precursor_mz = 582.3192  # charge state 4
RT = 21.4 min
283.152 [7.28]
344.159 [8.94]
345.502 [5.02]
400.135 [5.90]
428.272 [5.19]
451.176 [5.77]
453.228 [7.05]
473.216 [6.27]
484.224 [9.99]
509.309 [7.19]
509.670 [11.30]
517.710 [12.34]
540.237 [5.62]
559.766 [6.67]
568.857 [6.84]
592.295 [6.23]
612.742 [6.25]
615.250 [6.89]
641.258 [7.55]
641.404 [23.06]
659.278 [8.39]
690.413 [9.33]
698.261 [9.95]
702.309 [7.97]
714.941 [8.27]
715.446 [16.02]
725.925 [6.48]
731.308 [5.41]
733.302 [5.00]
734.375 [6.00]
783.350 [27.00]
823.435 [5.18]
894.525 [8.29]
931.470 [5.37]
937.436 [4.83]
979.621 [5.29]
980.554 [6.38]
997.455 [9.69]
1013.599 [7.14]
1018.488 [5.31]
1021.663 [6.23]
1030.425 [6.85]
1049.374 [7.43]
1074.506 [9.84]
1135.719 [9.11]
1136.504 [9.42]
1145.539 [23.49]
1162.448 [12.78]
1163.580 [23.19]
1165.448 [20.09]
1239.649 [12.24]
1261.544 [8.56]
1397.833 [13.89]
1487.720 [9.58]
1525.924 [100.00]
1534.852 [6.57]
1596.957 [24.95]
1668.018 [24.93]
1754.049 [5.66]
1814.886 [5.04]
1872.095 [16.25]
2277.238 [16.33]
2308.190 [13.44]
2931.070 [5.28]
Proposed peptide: YFGSGFAAPFFIVRHQLLKK 0.90
PTMs: none
Formula: C115H168N28O24
Precursor mass error: -13.3 ppm
Intensity explained: 35%
Bond coverage: 7 of 19
Neutral mass: 2325.248 Da
Order taken from the database: Y1-S4, G5-F6, F11-I12, V13-K20
Identified fragments:
* 509.309 = y12³⁺
* 641.258 = b6-H2O
* 641.404 = y10²⁺
* 659.278 = b6
* 714.941 = y11²⁺
* 783.350 = b8-H2O
* 1021.663 = y8
* 1525.924 = y12
* 1596.957 = y13
* 1668.018 = y14
* 1872.095 = y16

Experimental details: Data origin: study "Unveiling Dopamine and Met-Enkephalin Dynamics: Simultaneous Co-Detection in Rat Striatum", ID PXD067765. Species: Rattus norvegicus. Fast-scan cyclic voltammetry at carbon microelectrodes was used to co-detect dopamine and met-enkephalin release in rat striatal slices under electrical stimulation of varying parameters. Peptides released from slices were captured on C18 microbeads and analysed by mass spectrometry to validate the enkephalin signals. Recorded for this sample: material: striatal slice releasate; extract: C18 microbead capture. No enzymatic digestion preceded the measurement of these peptides. Instrument of acquisition: timsTOF Pro 2.